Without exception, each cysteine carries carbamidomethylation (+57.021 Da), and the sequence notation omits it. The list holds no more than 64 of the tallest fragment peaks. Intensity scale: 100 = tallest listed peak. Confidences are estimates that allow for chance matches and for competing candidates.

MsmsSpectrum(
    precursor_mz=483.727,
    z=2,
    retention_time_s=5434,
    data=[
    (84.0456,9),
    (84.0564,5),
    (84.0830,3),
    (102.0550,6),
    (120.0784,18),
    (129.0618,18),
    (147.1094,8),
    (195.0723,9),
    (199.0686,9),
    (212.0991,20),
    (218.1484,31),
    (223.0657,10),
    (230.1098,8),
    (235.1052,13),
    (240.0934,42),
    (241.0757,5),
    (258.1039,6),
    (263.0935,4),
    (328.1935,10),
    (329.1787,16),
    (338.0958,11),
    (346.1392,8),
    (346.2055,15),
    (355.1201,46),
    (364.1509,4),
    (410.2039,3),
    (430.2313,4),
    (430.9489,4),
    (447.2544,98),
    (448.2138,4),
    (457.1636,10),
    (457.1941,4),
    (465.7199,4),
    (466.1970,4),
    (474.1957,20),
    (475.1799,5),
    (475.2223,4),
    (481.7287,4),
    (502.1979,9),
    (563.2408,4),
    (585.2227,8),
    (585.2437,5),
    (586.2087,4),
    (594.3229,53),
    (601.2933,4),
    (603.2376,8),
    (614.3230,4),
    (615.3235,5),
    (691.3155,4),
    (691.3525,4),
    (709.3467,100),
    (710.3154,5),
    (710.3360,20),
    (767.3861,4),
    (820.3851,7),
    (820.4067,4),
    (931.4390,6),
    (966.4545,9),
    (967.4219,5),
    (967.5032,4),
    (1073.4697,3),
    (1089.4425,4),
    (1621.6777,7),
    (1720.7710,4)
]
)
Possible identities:
1) EQDFTQAK (confidence 0.99)
Mods: none | Chemical formula: C41H63N11O16 | Explained intensity: 64% | Taxon: Helicobacter pylori | Neutral mass: 965.439 Da | Residues the ladder does not order: E1-Q2
Fragment assignments: {"709.3467": "y6+", "447.2544": "y4+", "594.3229": "y5+", "355.1201": "b3-H2O+", "240.0934": "b2-H2O+", "218.1484": "y2+", "120.0784": "Imm-F", "329.1787": "y3-NH3+", "346.2055": "y3+", "328.1935": "y3-H2O+", "502.1979": "b4-H2O+", "230.1098": "a2+", "603.2376": "b5-H2O+", "346.1392": "DFT-H2O internal", "147.1094": "y1+", "820.3851": "y7-NH3+", "258.1039": "b2+", "102.0550": "a1+", "241.0757": "b2-NH3+", "364.1509": "DFT internal", "448.2138": "FTQA internal", "430.2313": "y4-NH3+", "410.2039": "y7-H2O++"}

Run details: Conditions of this sample: organism: Helicobacter pylori. Protease for the digest: trypsin.